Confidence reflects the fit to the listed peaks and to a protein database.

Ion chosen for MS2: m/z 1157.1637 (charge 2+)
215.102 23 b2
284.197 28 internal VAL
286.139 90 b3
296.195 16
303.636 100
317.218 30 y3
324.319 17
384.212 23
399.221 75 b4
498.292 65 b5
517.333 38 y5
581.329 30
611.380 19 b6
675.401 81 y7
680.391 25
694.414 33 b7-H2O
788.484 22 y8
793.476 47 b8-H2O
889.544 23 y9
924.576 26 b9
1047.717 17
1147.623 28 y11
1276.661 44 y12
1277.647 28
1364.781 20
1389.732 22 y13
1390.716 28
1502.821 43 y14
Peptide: DVALVLTVLLEEETLGTSLGLK (confidence 99%)
Modified residues: none
Calculated monoisotopic mass: 2312.3090 Da
Precursor error: +1.6 ppm
Share of listed intensity explained: 71%
Backbone bonds with an ion: 14 of 21
Species: Homo sapiens
Neutral mass: 2312.313 Da
Stretches of unproven order: D1-V2, T7-V8, G16-T17, S18-L19, G20-K22

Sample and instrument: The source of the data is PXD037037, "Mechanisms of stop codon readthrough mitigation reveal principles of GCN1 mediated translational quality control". Species listed for the study: Caenorhabditis elegans and Homo sapiens. The protease here was trypsin. The instrument was Q Exactive HF, and the fragmentation method was HCD.